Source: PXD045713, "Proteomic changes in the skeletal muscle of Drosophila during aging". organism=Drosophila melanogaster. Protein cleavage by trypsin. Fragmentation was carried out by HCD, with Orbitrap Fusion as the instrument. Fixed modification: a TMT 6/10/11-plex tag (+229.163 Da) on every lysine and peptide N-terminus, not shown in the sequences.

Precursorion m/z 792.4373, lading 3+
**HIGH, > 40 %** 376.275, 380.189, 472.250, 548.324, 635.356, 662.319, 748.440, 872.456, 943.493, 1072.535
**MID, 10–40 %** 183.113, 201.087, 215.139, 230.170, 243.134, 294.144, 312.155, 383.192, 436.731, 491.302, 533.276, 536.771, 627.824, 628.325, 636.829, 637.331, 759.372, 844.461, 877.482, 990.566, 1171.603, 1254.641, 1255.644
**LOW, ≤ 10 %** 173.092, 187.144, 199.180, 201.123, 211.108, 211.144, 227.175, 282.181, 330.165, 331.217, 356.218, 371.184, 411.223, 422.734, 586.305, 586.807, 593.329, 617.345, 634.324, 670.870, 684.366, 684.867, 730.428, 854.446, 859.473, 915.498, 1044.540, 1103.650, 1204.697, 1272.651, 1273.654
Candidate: TSDEPLAEVTILELSGDK [confident]
PTMs: only the fixed ones
Precursor error: +0.7 ppm
Bond coverage: 16 of 17
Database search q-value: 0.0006
Protein's organism: Drosophila melanogaster
Residues the ladder does not order: S2-D3
Fragment annotation: internal AE-CO = 173.092, internal VT-H2O = 183.113, internal TI-CO = 187.144, internal IL-CO = 199.180, internal AE = 201.087, internal VT = 201.123, internal PL = 211.144, internal TI = 215.139, internal IL = 227.175, tag ion = 230.170, internal LE = 243.134, internal PLA = 282.181, internal EVT-H2O = 312.155, internal EVT = 330.165, b1 = 331.217, internal ILE = 356.218, y1 = 376.275, internal EPLA = 411.223, y2 = 491.302, b3 = 533.276, y3 = 548.324, y4-H2O = 617.345, a4 = 634.324, y4 = 635.356, b4 = 662.319, y5-H2O = 730.428, y5 = 748.440, b5 = 759.372, a6 = 844.461, b6-H2O = 854.446, y6-H2O = 859.473, b6 = 872.456, y6 = 877.482, a7 = 915.498, b7 = 943.493, y7 = 990.566, a8 = 1044.540, b8 = 1072.535, y8 = 1103.650, b9 = 1171.603, y9 = 1204.697, b10-H2O = 1254.641, b10-H2O M+1 = 1255.644, b10 = 1272.651, b10 M+1 = 1273.654